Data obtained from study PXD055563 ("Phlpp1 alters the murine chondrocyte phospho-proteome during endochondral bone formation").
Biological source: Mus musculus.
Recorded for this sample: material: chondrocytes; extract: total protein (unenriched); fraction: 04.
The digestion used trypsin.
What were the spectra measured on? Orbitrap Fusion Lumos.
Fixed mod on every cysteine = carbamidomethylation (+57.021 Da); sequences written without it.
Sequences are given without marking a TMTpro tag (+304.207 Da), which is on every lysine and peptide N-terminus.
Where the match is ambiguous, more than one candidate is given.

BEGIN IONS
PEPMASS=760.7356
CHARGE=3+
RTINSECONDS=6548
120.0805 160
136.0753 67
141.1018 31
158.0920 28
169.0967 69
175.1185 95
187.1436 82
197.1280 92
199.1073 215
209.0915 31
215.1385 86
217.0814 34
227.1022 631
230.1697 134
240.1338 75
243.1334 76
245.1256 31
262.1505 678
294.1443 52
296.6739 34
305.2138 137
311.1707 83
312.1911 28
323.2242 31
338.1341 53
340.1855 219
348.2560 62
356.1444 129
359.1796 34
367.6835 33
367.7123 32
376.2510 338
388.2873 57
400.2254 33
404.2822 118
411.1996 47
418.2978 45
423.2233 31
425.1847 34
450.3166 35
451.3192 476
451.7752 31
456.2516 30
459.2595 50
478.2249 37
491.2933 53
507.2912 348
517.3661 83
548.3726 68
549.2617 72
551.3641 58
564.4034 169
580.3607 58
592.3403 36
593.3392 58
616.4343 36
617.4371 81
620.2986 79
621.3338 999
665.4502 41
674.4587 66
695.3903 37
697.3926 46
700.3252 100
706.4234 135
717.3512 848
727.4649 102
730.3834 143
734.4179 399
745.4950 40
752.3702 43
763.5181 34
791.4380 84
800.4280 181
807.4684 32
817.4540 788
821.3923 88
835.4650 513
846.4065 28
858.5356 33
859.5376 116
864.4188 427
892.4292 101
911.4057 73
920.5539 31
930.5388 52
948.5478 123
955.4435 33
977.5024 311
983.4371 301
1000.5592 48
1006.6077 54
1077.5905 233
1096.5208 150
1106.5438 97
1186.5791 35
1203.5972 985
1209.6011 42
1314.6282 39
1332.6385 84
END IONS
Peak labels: y1 +R at 175.12, y2 +S at 262.15, y4 +TD at 478.22, y5 +A at 549.26, y6 +A at 620.30, y7 +P at 717.35, y7++ at 359.18, y8 +F at 864.42, y9 +I at 977.50, y10 +E at 1106.54, y11 +P at 1203.60, y12 +E at 1332.64, b1 +A at 376.25, b2 +M at 507.29, b3 +N at 621.33, b4 +L at 734.42, b5 +T at 835.47, b6 +L at 948.55, b7 +E at 1077.59, y1-NH3 at 158.09, y2-NH3 at 245.13, y7-NH3 at 700.33, y8-H2O at 846.41, y11-NH3 at 1186.58, y12-H2O at 1314.63, b5-H2O at 817.45, b6-H2O at 930.54, a1 at 348.26, a3 at 593.34, a4 at 706.42, a5 at 807.47, a6 at 920.55, internal PA-CO at 141.10, internal PA at 169.10, internal LT-CO at 187.14, internal LT-H2O at 197.13, internal EP-CO at 199.11, internal EP-H2O at 209.09, internal LT at 215.14, internal TD at 217.08, internal EP at 227.10, internal PAA at 240.13, internal LE at 243.13, internal EPE-H2O at 338.13, internal LEP at 340.19, internal EPE at 356.14, imm F at 120.08, cleaved tag at 305.21
Call: AMNLTLEPEIFPAATDSR
Conf.: 99%
Runners-up: none
Formula: C94[13C]7H163N23[15N]2O32S; Precursor error: +2.5 ppm; Explained intensity: 72%; Backbone bonds with an ion: 16 of 17; Protein's organism: Mus musculus; Measured neutral mass: 2279.185 Da
Apparently also in the isolation window: WTCCALLAGSEYLK, 3+, precursor 760.74. Ions: y1 at 451.32, y2 at 564.40, b2 at 592.34, y3 at 727.46, b3 at 752.37, b5 at 983.44, y6 at 1000.56, b6 at 1096.52, b7 at 1209.60